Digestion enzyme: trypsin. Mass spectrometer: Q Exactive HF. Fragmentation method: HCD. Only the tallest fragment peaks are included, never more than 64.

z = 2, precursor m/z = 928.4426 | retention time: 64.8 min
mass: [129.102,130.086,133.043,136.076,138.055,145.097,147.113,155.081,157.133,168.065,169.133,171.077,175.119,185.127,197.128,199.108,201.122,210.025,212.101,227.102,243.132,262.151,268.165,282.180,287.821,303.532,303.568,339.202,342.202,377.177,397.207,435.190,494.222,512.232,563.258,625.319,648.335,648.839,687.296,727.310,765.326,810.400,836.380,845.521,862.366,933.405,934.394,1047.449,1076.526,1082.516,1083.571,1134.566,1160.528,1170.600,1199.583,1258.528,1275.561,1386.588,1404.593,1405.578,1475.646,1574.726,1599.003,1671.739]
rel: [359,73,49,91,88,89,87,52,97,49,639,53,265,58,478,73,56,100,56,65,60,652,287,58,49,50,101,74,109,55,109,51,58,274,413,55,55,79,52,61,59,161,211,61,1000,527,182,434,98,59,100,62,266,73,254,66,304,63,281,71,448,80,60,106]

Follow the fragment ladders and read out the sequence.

From precursor m/z 928.4426 and charge 2+, the neutral mass comes to 1854.871 Da.

y ions, from the C-terminus, starting at water plus a proton (19.018):
y1 175.119: +156.101 = R
y2 262.151: +87.032 = S
y3 377.177: +115.026 = D
y4 563.258: +186.081 = W
y6 765.326: +202.068 = a mass that would fit A + M, or D + S
y7 862.366: +97.040 = P
y8 933.405: +71.039 = A
y9 1047.449: +114.044 = N
y10 1160.528: +113.079 = L/I
y11 1275.561: +115.033 = D
y12 1404.593: +129.032 = possibly E
y13 1475.646: +71.053 = A
y14 1574.726: +99.080 = V
The gap from the last y ion to the whole peptide (MH+) is 281.15, which corresponds to an open gap

The b ladder begins at 1.007 (a proton) and is read from the N-terminus:
b2 185.127: +184.120 = a mass that would fit A + L/I
b3 282.180: +97.053 = P

Putting the steps together: <184.120>PVA<129.032>DLNAP<202.068>WDSR. This is not a full sequence. L stands for leucine or isoleucine, which have the same mass.

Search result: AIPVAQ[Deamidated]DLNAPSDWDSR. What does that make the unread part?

184.120 = AI (calculated 184.121)
129.032 = Q[Deamidated] (calculated 129.043)
202.068 = SD (calculated 202.059)
The whole peptide comes to 1854.875 Da, against 1854.871 measured.

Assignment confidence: secure
Annotation: 157.133 is a2, 169.133 is PV-CO internal, 175.119 is y1, 185.127 is b2, 197.128 is PV internal, 262.151 is y2, 268.165 is PVA internal, 282.180 is b3, 377.177 is y3, 397.207 is PVAQ[Deamidated] internal, 512.232 is PVAQ[Deamidated]D internal, 563.258 is y4, 625.319 is PVAQ[Deamidated]DL internal, 765.326 is y6, 836.380 is y15^2+, 862.366 is y7, 933.405 is y8, 1047.449 is y9, 1160.528 is y10, 1258.528 is y11-NH3, 1275.561 is y11, 1386.588 is y12-H2O, 1404.593 is y12, 1475.646 is y13, 1574.726 is y14, 1671.739 is y15